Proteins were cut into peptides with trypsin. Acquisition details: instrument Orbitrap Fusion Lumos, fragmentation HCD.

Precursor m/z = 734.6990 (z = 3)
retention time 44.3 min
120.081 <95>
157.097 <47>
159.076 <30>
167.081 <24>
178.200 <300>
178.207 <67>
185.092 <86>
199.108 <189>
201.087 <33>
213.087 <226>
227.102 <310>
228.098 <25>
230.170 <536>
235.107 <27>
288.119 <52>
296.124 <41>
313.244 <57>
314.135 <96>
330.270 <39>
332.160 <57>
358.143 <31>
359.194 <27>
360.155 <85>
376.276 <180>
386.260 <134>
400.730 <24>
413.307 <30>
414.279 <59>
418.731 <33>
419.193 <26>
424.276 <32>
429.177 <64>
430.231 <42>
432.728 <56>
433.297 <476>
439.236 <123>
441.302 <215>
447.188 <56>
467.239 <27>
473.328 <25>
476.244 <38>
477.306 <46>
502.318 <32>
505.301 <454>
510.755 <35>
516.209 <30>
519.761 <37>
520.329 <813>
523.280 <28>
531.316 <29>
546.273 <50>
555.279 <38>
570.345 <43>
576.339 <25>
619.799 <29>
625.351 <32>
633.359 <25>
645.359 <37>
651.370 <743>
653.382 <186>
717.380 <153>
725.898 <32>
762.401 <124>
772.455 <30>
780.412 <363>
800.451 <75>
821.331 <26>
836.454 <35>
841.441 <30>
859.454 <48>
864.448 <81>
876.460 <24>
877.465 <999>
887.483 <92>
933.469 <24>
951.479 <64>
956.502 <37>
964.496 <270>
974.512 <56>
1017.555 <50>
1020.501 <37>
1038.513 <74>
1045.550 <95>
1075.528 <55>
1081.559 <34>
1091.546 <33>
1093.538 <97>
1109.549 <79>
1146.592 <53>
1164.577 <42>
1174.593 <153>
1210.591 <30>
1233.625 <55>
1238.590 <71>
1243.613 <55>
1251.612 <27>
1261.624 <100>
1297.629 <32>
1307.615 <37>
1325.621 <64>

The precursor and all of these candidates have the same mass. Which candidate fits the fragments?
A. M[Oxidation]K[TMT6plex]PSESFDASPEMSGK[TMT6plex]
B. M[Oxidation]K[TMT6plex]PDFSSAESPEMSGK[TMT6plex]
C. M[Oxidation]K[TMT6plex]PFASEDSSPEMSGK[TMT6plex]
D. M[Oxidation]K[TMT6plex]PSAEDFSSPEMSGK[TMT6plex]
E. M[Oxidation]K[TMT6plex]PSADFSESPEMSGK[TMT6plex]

B

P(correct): 99%
Marked peaks: 376.276 is y1+, 433.297 is y2+, 520.329 is y3+, 651.370 is y4+, 780.412 is y5+, 877.465 is y6+, 439.236 is y6++, 964.496 is y7+, 1093.538 is y8+, 1164.577 is y9+, 1251.612 is y10+, 505.301 is b2+, 717.380 is b4+, 359.194 is b4++, 864.448 is b5+, 432.728 is b5++, 951.479 is b6+, 476.244 is b6++, 1038.513 is b7+, 519.761 is b7++, 1109.549 is b8+, 555.279 is b8++, 1238.590 is b9+, 619.799 is b9++, 1325.621 is b10+, 502.318 is y3-H2O+, 633.359 is y4-H2O+, 762.401 is y5-H2O+, 859.454 is y6-H2O+, 430.231 is y6-H2O++, 1075.528 is y8-H2O+, 441.302 is b2-CH4SO+, 653.382 is b4-CH4SO+, 800.451 is b5-CH4SO+, 887.483 is b6-CH4SO+, 933.469 is b6-H2O+, 467.239 is b6-H2O++, 974.512 is b7-CH4SO+, 1020.501 is b7-H2O+, 510.755 is b7-H2O++, 1045.550 is b8-CH4SO+, 1091.546 is b8-H2O+, 546.273 is b8-H2O++, 1174.593 is b9-CH4SO+, 1261.624 is b10-CH4SO+, 1307.615 is b10-H2O+, 477.306 is a2+, 836.454 is a5+, 1081.559 is a8+, 1210.591 is a9+, 1297.629 is a10+, 157.097 is internal-SP-CO, 159.076 is internal-SA, 167.081 is internal-SP-H2O, 185.092 is internal-SP, 199.108 is internal-PE-CO, 201.087 is internal-AE, 213.087 is internal-PD, 227.102 is internal-PE, 235.107 is internal-FS, 288.119 is internal-SAE, 296.124 is internal-ESP-H2O, 314.135 is internal-ESP, 358.143 is internal-PEM, 360.155 is internal-PDF, 447.188 is internal-PDFS, 570.345 is internal-K[TMT6plex]PD, 120.081 is imm(F), 230.170 is whole tag